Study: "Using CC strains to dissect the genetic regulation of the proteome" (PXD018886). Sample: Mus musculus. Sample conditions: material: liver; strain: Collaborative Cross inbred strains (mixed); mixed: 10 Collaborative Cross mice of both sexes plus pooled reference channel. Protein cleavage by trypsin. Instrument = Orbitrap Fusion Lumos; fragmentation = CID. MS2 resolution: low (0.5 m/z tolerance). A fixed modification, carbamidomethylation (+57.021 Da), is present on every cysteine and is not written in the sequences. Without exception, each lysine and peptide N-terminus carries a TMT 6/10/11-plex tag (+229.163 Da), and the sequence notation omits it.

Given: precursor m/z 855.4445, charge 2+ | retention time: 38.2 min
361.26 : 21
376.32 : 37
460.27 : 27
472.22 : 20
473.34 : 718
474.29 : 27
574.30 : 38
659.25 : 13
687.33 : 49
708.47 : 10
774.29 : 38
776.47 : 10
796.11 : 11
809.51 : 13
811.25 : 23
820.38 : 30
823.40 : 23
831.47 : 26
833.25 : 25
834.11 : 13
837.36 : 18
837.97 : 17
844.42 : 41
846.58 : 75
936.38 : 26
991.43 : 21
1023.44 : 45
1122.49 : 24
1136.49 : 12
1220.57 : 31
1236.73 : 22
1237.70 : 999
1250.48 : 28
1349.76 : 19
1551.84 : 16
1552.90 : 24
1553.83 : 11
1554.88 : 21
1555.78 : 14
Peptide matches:
* MVNLSGCMDPK (very high)
Modified residues: only the fixed ones
Elemental formula: C66[13C]8H126N16[15N]2O21S3
Calculated mass: 1708.8716 Da
Mass error: +1.7 ppm
Share of listed intensity explained: 85%
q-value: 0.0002
Source protein: Ubiquitin-like modifier-activating enzyme ATG7 (Atg7, Q9D906)
Protein positions: 312-322
Neutral mass: 1708.874 Da
Assignments: 361.26 = b(1); 376.32 = y(1); 460.27 = b(2); 473.34 = y(2); 474.29 = y(2) 13C; 574.30 = b(3); 687.33 = b(4); 774.29 = b(5); 831.47 = b(6); 846.58 = parent-H2O²⁺; 936.38 = y(6); 991.43 = b(7); 1023.44 = y(7); 1122.49 = b(8); 1220.57 = b(9)-NH3; 1237.70 = b(9); 1250.48 = y(9)